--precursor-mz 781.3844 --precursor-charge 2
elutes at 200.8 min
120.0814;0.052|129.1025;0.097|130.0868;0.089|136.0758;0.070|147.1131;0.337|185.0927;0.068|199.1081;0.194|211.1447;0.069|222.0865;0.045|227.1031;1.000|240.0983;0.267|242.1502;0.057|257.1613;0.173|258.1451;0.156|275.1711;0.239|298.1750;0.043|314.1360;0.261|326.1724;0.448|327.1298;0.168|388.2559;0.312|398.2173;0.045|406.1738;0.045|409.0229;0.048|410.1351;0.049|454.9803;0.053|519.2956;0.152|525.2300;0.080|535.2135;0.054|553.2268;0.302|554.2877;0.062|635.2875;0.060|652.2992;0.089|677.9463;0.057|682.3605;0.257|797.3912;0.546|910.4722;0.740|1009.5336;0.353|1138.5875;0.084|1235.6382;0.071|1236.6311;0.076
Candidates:
* (pyro)-QQSPEVLDYMLQK (99%)
Mods: cyclisation to pyroglutamate on the N-terminus; Monoisotopic mass: 1560.7494 Da; Matched intensity: 93%; Species: Homo sapiens; Measured neutral mass: 1560.754 Da
Fragment matches:
120.0814;0.052 n/a|129.1025;0.097 y1-H2O|130.0868;0.089 y1-NH3|136.0758;0.070 Imm-Y|147.1131;0.337 y1|185.0927;0.068 internal-SP|199.1081;0.194 internal-PE-CO|211.1447;0.069 n/a|222.0865;0.045 b2-H2O|227.1031;1.000 internal-PE|240.0983;0.267 b2|242.1502;0.057 internal-LQ|257.1613;0.173 y2-H2O|258.1451;0.156 y2-NH3|275.1711;0.239 y2|298.1750;0.043 n/a|314.1360;0.261 internal-SPE|326.1724;0.448 internal-PEV|327.1298;0.168 b3|388.2559;0.312 y3|398.2173;0.045 n/a|406.1738;0.045 b4-H2O|409.0229;0.048 n/a|410.1351;0.049 n/a|454.9803;0.053 n/a|519.2956;0.152 y4|525.2300;0.080 a5|535.2135;0.054 b5-H2O|553.2268;0.302 b5|554.2877;0.062 n/a|635.2875;0.060 n/a|652.2992;0.089 b6|677.9463;0.057 n/a|682.3605;0.257 y5|797.3912;0.546 y6|910.4722;0.740 y7|1009.5336;0.353 y8|1138.5875;0.084 y9|1235.6382;0.071 y10|1236.6311;0.076 y10 13C

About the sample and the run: The sample originates from Homo sapiens. Recorded for this sample: strain: HEK293T; material: cells; method: Q Exactive, data-dependent MS/MS. The digest was prepared with trypsin. Dissociation method: HCD.